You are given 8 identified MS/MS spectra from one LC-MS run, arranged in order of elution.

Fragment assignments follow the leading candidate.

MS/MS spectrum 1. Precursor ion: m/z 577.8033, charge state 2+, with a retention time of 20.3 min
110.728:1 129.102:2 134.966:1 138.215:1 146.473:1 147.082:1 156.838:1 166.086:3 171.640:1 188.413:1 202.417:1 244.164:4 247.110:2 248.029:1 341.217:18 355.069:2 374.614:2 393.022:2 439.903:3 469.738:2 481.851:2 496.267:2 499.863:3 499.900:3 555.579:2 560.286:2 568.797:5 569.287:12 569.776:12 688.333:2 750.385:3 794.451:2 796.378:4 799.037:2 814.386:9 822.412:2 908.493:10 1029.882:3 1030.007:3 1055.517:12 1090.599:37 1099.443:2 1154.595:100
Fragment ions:
precursor: 1154.595
y3: 341.217
precursor-NH3^2: 569.287
y8: 908.493
b7: 814.386
precursor-H2O^2: 568.797
y2: 244.164
b7-H2O: 796.378
b7-CH4SO: 750.385
y7: 794.451
b2: 247.110
y1-H2O: 129.102
Proposed sequence: VM(ox)NSKTHPPK
Estimated probability: 0.99
Calculated monoisotopic mass: 1153.5914 Da | Mass error: +0.6 ppm | Explained intensity: 60% | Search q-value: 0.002 | From protein: DNA (cytosine-5)-methyltransferase 1 (DNMT1, P26358) | Residues the ladder does not order: V1-M2, S4-H7, P9-K10

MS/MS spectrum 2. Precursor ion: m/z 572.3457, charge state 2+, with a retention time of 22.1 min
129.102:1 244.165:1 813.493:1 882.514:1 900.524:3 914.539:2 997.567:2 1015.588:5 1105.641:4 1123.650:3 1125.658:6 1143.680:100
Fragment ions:
precursor: 1143.680
y9: 1015.588
b8: 900.524
y8: 914.539
b7: 813.493
y2: 244.165
y1-H2O: 129.102
b8-H2O: 882.514
Proposed sequence: KTVSRIQSPK
Estimated probability: 0.90
Calculated monoisotopic mass: 1142.6772 Da | Mass error: -0.3 ppm | Explained intensity: 88% | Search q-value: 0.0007 | From protein: Nuclear envelope integral membrane protein 1 (NEMP1, O14524) | Residues the ladder does not order: V3-Q7, P9-K10

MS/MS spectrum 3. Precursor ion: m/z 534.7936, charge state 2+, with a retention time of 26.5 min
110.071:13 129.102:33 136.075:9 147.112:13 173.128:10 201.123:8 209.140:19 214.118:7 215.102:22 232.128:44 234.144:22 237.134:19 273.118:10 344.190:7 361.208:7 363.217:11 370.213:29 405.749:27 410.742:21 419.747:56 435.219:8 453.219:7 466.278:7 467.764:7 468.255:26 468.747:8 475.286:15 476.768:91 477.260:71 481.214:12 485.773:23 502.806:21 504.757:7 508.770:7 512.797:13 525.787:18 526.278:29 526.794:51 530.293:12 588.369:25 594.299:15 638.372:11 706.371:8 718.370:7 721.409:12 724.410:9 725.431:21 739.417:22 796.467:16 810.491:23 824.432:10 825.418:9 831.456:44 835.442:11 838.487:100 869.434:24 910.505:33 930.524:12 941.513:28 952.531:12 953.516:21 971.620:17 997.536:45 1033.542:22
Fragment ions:
y9: 997.536
y1-H2O: 129.102
y8: 910.505
precursor-NH3^2: 526.278
y5: 588.369
y2: 234.144
y6: 725.431
precursor-H2O^2: 525.787
y7: 796.467
b6: 594.299
y4: 475.286
y1: 147.112
immonium H: 110.071
b5: 481.214
b8: 835.442
y6^2: 363.217
b3: 273.118
y3-H2O: 344.190
a5: 453.219
Proposed sequence: ASNAHLLQSK
Estimated probability: 0.99
Calculated monoisotopic mass: 1067.5724 Da | Mass error: +0.3 ppm | Explained intensity: 26% | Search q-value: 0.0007 | From protein: Ras-responsive element-binding protein 1 (RREB1, Q92766) | Residues the ladder does not order: L7-Q8
Looks chimeric with: KPRAGQTVNV/2 at m/z 535.31, with y2 232.128, b6 638.372, b7 739.417, b8 838.487, y9 941.513, b9 952.531

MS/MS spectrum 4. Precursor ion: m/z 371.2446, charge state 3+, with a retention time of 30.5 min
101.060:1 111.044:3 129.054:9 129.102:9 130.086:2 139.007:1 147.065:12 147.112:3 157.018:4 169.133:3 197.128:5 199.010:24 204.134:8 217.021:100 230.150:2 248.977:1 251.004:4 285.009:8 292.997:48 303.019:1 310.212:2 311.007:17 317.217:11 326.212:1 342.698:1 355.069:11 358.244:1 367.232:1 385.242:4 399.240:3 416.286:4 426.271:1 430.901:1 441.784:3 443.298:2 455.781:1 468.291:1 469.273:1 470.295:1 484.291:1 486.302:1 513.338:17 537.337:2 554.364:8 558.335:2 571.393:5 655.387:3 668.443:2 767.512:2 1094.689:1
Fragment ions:
y5: 513.338
y3: 317.217
y1-H2O: 129.102
y2: 204.134
y4: 416.286
y1: 147.112
y1-NH3: 130.086
b2: 230.150
b3: 358.244
b4-H2O: 468.291
b4-NH3: 469.273
b4: 486.302
Proposed sequence: KTKQLPVLGK
Estimated probability: 0.90
Calculated monoisotopic mass: 1110.7125 Da | Mass error: -0.5 ppm | Explained intensity: 17% | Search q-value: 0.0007 | Residues the ladder does not order: K1-T2

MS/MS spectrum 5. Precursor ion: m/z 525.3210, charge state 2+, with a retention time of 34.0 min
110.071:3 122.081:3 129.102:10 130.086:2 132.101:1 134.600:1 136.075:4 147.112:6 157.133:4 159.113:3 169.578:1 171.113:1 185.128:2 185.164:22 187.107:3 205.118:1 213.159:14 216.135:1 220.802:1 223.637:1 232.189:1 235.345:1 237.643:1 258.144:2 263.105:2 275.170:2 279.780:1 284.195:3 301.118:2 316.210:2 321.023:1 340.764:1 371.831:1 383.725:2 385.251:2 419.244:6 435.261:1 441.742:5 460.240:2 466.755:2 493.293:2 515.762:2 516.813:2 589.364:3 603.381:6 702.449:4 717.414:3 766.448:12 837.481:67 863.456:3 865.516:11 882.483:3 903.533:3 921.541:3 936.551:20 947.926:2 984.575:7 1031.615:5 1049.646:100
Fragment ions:
y7: 837.481
a2: 185.164
y8: 936.551
b2: 213.159
y6: 766.448
y1-H2O: 129.102
y7^2: 419.244
y1: 147.112
y5: 603.381
immonium Y: 136.075
b3: 284.195
b8: 903.533
y2-NH3: 258.144
y2: 275.170
y1-NH3: 130.086
y6^2: 383.725
precursor-NH3^2: 516.813
internal VA: 171.113
Proposed sequence: IVAYSLKQK
Estimated probability: 0.99
Calculated monoisotopic mass: 1048.6281 Da | Mass error: -0.6 ppm | Explained intensity: 47% | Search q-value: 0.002 | From protein: Schlafen family member 5 (SLFN5, Q08AF3) | Residues the ladder does not order: S5-K7

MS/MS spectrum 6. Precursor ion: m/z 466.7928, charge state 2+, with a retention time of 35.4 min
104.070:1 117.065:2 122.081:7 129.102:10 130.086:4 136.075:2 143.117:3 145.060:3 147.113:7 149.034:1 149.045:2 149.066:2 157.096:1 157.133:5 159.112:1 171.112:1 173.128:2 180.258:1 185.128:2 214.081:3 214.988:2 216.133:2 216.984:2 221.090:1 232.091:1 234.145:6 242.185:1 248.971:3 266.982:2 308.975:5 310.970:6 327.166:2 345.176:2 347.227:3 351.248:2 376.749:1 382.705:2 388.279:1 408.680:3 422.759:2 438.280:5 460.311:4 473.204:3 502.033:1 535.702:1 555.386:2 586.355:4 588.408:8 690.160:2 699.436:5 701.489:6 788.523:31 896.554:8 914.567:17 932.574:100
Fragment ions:
precursor: 932.574
y7: 788.523
y1-H2O: 129.102
y5: 588.408
y1: 147.113
y2: 234.145
y6: 701.489
y8^2: 438.280
b7: 699.436
y4: 460.311
b6: 586.355
y1-NH3: 130.086
b3-H2O: 214.081
b2: 145.060
y3: 347.227
y6^2: 351.248
b4: 345.176
y2-H2O: 216.133
b4-H2O: 327.166
a2: 117.065
b3: 232.091
Proposed sequence: GSSLKILSK
Estimated probability: 0.99
Calculated monoisotopic mass: 931.5702 Da | Mass error: +0.9 ppm | Explained intensity: 69% | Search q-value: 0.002 | From protein: C-X-C chemokine receptor type 4 (CXCR4, P61073) | Residues the ladder does not order: none

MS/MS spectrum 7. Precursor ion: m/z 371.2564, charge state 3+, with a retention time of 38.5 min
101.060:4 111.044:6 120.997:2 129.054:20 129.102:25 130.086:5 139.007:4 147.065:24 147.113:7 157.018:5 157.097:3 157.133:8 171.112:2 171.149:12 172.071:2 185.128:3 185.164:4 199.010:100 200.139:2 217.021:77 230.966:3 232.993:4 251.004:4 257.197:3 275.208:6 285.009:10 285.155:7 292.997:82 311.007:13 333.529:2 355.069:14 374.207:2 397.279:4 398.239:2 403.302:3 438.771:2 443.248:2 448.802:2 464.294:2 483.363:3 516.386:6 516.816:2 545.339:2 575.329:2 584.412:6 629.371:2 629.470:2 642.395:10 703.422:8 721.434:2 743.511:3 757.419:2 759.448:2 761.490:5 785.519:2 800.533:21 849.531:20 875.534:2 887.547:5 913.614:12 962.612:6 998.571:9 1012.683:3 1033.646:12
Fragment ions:
y1-H2O: 129.102
y7: 800.533
y8: 913.614
a2: 171.149
y1: 147.113
y4: 516.386
y2: 275.208
y1-NH3: 130.086
y6: 743.511
y2-H2O: 257.197
y3: 403.302
y9: 1012.683
y5: 629.470
y8-NH3^2: 448.802
Proposed sequence: VVLGNIIKKK
Estimated probability: 0.90
Calculated monoisotopic mass: 1110.7489 Da | Mass error: -1.3 ppm | Explained intensity: 17% | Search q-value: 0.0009 | From protein: Voltage-gated potassium channel subunit beta-2 (KCNAB2, Q13303) | Residues the ladder does not order: none

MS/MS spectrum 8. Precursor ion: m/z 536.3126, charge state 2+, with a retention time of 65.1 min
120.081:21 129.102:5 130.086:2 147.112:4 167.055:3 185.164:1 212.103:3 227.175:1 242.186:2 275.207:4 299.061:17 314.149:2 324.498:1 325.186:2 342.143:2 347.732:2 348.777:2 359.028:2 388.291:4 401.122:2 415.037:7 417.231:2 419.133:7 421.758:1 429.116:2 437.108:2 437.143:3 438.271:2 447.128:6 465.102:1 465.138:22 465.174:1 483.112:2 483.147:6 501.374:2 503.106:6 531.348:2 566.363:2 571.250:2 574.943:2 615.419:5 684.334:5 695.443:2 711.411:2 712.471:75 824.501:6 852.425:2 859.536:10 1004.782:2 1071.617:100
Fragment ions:
precursor: 1071.617
y6: 712.471
immonium F: 120.081
y7: 859.536
b6: 684.334
y5: 615.419
y1-H2O: 129.102
y1: 147.112
y3: 388.291
y2: 275.207
b3-H2O: 342.143
internal PNI: 325.186
y6-NH3: 695.443
internal PNILK: 566.363
internal PNIL: 438.271
b5: 571.250
y4: 501.374
y1-NH3: 130.086
y7-NH3^2: 421.758
Proposed sequence: (pyro)-QTFPNILKK
Estimated probability: 0.99
Calculated monoisotopic mass: 1070.6124 Da | Mass error: -1.7 ppm | Explained intensity: 67% | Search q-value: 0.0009 | From protein: Pleckstrin homology domain-containing family M member 3 (PLEKHM3, Q6ZWE6) | Residues the ladder does not order: Q1-T2

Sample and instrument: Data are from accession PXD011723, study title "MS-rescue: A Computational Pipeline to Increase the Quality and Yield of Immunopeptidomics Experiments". Material from Homo sapiens was analysed. Immunopeptidomics of the Jurkat T-cell leukemia line, in which HLA class I peptides were isolated after cell lysis with different detergents at concentrations above or below their critical micelle concentration. The data serve to test a computational pipeline that refines peptide-spectrum assignment using the HLA allele binding specificities of the cell line. Detergent lysis, W6/32 anti-HLA class I immunoprecipitation, acid elution, reversed-phase prefractionation pooled into two fractions (odd/even), nano-UPLC-MS/MS on Orbitrap Fusion Lumos, unspecific cleavage, label-free. Sample conditions: strain: Jurkat; material: cells; health: T-cell acute lymphoblastic leukemia; treatment: lysis with sodium deoxycholate; dose: 0.25% (w/v); extract: HLA class I immunoprecipitation (W6/32); fraction: pooled even fractions. A protease was not used on the sample before the peptides were measured. The mass spectrometer was Orbitrap Fusion Lumos.